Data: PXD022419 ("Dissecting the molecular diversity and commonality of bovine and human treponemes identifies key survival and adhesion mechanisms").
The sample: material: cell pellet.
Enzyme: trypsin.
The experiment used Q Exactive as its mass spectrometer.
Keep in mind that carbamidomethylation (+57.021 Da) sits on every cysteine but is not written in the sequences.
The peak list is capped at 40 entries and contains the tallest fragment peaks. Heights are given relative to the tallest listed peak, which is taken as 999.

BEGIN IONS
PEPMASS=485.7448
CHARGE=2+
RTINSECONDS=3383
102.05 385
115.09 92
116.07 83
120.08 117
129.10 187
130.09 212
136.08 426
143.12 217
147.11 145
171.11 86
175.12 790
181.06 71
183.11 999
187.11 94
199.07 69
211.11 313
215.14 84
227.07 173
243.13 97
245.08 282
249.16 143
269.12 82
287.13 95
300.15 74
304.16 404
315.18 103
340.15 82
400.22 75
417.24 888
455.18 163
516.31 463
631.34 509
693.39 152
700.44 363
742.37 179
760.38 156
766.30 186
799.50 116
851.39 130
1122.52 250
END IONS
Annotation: y1 at 175.12, a2 at 183.11, b2 at 211.11, LE-CO internal at 215.14, ED-H2O internal at 227.07, LE internal at 243.13, ED internal at 245.08, y2-NH3 at 287.13, y2 at 304.16, b3 at 340.15, y3-NH3 at 400.22, y3 at 417.24, b4 at 455.18, y4 at 516.31, y5 at 631.34, y6-H2O at 742.37, y6 at 760.38
Ranking: {"[Gln->pyro-Glu]-QVEDVLER": 0.99}
Modifications: cyclisation to pyroglutamate on the N-terminus; Chemical formula: C41H67N11O16; Theoretical neutral mass: 969.4767 Da; Precursor error: -1.7 ppm; Cleavages seen: 6 of 7; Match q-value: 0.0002; From protein: Trigger factor (tig, A0AA87TGH7); Neutral mass: 969.475 Da; Stretches of unproven order: Q1-V2